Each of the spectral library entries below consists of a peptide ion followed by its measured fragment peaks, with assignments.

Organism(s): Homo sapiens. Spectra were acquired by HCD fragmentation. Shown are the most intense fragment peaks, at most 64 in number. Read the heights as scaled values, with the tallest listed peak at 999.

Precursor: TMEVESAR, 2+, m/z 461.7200
113.071 26
149.045 29
157.097 748
175.119 54 y1
183.113 38
185.093 26
205.101 663 a2
211.108 22
225.044 10
233.072 10
233.095 314 b2
246.156 20 y2
261.090 46 internal ME
333.188 160 y3
340.151 12
341.018 218
344.128 21 b3-H2O
359.028 492
362.138 131 b3
376.899 25
429.089 555
444.219 29 y4-H2O
445.121 138
561.299 388 y5
672.331 138 y6-H2O
690.341 999 y6
821.381 30 y7
Match probability: 99%

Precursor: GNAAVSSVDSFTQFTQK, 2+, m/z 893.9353
116.059 35
213.242 53
243.109 153 b3
262.091 68
275.168 56 y2
314.147 385 b4
376.219 130 y3
380.310 65
396.191 90 b5-NH3
401.535 123
413.217 492 b5
500.245 108 b6
523.290 116 y4
601.079 78
669.838 332
752.395 101 y6
884.918 80 parent-H2O++
885.440 141
899.459 83 y7
986.502 87 y8
1002.511 255
1101.535 661 y9
1103.520 97
1131.562 109
1200.588 274 y10
1287.614 298 y11
1374.653 999 y12
1473.711 133 y13
Match probability: 99%